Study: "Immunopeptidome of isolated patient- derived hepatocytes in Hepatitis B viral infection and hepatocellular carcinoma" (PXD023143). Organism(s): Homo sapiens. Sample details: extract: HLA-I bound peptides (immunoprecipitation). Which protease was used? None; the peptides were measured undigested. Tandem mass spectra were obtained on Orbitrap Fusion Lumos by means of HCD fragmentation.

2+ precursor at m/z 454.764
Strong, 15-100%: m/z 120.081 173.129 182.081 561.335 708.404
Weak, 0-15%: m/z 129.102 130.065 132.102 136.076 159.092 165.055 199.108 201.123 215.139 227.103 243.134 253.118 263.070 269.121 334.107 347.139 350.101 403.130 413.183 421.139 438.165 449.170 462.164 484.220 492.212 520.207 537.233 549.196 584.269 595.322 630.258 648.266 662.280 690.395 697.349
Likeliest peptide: SLFSRVSL
Posterior probability: 0.98
Modifications: none | Theoretical neutral mass: 907.5127 Da | Species: Homo sapiens | Order taken from the database: S1-L2, S4-V6
Fragment matches: 120.081 (immonium F), 132.102 (y1), 173.129 (a2), 201.123 (b2), 561.335 (y5), 690.395 (b6), 708.404 (y6)